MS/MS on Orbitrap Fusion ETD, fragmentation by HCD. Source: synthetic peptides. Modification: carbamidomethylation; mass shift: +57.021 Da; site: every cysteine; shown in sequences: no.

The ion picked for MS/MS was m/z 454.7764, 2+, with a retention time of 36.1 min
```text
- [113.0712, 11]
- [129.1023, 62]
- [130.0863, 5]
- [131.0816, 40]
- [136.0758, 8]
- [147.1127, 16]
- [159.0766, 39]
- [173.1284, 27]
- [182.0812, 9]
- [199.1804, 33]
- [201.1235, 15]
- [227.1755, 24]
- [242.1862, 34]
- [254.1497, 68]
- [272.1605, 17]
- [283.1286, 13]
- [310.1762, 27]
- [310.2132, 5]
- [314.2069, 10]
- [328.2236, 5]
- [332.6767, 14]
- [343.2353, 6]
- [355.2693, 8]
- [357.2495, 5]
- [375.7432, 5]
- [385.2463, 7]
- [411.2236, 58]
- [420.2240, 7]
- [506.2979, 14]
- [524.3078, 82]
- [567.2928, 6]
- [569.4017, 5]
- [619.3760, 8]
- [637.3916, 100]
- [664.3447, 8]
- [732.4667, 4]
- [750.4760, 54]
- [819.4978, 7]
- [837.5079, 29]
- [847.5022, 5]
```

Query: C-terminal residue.
That is tyrosine (Y).

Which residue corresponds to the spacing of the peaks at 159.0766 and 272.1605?
The match is leucine or isoleucine (L/I): gap 113.0839, residue mass 113.0841.

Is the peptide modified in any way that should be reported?
No, none.

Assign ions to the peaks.
y_5 at 637.3916, y_4 at 524.3078, b_3-H2O at 254.1497, y_3 at 411.2236, y_6 at 750.4760, a_2 at 131.0816, b_2 at 159.0766, internal-LK at 242.1862, internal-LL-CO at 199.1804, y_7 at 837.5079, internal-SL-CO at 173.1284, internal-LL at 227.1755, b_3 at 272.1605, internal-SL at 201.1235, y_4-H2O at 506.2979, y_2 at 283.1286, internal-SLL at 314.2069, y_1 at 182.0812, imm Y at 136.0758, internal-LLK at 355.2693, y_5-H2O at 619.3760, b_4 at 385.2463, y_7-H2O at 819.4978, internal-LKT at 343.2353, y_6^2 at 375.7432, a_4 at 357.2495, y_6-H2O at 732.4667

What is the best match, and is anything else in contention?
  ASLLLKTY, probability 0.99

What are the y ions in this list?
y1, y2, y3, y4, y5, y6 and y7.

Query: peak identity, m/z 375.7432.
m/z 375.7432 is due to y_6^2, that is, the last 6 residues (LLLKTY), charge 2+.